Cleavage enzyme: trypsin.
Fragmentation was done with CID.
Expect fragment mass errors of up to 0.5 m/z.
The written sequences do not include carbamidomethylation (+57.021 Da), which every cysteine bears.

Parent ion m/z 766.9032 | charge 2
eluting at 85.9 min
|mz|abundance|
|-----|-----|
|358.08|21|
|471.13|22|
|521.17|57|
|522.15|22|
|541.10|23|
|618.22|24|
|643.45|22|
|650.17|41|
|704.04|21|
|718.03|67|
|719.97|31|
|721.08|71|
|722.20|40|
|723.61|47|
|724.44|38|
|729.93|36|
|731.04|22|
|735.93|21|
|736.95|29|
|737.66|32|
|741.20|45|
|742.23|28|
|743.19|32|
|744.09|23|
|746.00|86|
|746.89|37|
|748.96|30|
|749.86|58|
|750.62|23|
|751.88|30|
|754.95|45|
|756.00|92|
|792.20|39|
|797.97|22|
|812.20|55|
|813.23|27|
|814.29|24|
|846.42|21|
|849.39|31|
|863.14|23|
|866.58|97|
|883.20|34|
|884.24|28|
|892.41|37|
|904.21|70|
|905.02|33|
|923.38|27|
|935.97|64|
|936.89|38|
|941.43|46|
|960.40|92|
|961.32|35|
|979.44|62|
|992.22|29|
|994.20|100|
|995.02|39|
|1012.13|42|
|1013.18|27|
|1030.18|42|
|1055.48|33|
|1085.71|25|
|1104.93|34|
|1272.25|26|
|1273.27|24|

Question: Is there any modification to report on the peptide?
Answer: No modification to report.

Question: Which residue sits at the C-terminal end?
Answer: Lysine (K).

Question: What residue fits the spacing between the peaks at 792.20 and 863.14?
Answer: A residue mass of 71.04, that of alanine (A), matches the observed gap of 70.94.

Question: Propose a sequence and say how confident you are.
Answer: GLEAAVEAAAEFLNK (very high)

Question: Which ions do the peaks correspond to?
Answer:
  521.17 y4
  522.15 y4 iso1
  541.10 b6
  650.17 y5
  721.08 y6
  722.20 y6 iso1
  741.20 b8
  742.23 b8 iso1
  792.20 y7
  812.20 b9
  813.23 b9 iso1
  863.14 y8
  883.20 b10
  992.22 y9

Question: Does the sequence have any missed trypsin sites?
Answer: The peptide contains none.

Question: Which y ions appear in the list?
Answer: y4, y5, y6, y7, y8 and y9.